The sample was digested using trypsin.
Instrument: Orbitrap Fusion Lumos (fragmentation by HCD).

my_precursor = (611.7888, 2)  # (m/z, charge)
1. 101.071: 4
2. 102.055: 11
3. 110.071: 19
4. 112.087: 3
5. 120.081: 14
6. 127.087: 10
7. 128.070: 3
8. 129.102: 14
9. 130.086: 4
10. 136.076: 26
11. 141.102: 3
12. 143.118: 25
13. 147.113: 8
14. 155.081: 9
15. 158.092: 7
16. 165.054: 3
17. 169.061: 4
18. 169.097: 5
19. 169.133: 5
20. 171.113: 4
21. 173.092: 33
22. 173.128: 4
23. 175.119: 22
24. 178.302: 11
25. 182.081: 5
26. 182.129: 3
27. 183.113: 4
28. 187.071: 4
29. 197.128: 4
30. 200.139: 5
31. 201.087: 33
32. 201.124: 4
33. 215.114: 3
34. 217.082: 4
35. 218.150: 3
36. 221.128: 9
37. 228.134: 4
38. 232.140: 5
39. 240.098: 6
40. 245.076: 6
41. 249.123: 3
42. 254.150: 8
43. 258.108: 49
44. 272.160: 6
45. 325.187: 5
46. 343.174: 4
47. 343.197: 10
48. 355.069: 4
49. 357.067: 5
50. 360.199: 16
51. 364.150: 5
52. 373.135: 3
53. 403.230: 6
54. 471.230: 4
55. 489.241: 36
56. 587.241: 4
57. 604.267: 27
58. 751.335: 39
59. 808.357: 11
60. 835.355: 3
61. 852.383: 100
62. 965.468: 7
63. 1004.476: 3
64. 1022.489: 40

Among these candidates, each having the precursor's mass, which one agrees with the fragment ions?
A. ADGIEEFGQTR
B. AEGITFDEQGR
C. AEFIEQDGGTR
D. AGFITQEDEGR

Chosen: B (AEGITFDEQGR). Matches among the b and y ions: 2 for A, 11 for B, 3 for C and 2 for D.

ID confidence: 99%
Peak labels: Q immonium (101.071), E immonium (102.055), R-17 immonium (112.087), F immonium (120.081), internal-GI-28 (143.118), y1-17 (158.092), internal-EG-18 (169.061), internal-GI (171.113), a2 (173.092), y1 (175.119), internal-EG (187.071), b2 (201.087), y2-17 (215.114), internal-DE-28 (217.082), internal-TF-28 (221.128), y2 (232.140), b3-18 (240.098), internal-DE (245.076), internal-TF (249.123), internal-GIT-18 (254.150), b3 (258.108), internal-GIT (272.160), y3-17 (343.174), y3 (360.199), internal-TFD (364.150), internal-DEQ (373.135), y4-18 (471.230), y4 (489.241), y5-17 (587.241), y5 (604.267), y6 (751.335), y7-17 (835.355), y7 (852.383), y8 (965.468), y9-18 (1004.476), y9 (1022.489)